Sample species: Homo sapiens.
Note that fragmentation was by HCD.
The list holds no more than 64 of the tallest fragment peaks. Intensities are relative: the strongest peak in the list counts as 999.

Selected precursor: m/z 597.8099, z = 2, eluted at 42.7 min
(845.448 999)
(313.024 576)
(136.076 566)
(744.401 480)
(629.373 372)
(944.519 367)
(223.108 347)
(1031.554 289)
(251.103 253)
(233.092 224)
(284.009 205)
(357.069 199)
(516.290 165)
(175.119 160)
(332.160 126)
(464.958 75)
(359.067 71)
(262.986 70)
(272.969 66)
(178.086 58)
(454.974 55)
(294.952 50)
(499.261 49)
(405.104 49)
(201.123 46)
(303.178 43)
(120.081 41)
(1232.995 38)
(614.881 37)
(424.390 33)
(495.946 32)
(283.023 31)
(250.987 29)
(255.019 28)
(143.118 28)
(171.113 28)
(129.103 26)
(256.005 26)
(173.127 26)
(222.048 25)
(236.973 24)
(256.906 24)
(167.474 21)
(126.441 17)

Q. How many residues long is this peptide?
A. 10 residues long.

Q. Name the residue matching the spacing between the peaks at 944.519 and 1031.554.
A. Difference 87.035, in line with serine (S) (residue mass 87.032).

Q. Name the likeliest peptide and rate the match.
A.
#1 YSVTDLNVQR	very strong, 99%

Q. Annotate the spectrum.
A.
- y1, 175.119
- y2, 303.178
- y4, 516.290
- y5, 629.373
- y6, 744.401
- y7, 845.448
- y8, 944.519
- y9, 1031.554
- b2, 251.103
- y4-NH3, 499.261
- b2-H2O, 233.092
- b3-H2O, 332.160
- a2, 223.108
- int(VT-CO), 173.127
- int(VT), 201.123
- immonium Y, 136.076

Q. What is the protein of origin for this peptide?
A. Interferon gamma (IFNG, P01579), residues 121 to 130.

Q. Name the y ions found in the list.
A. y1, y2, y4, y5, y6, y7, y8 and y9.

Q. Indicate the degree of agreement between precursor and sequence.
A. Calculated m/z: 597.8093; error: +1.0 ppm.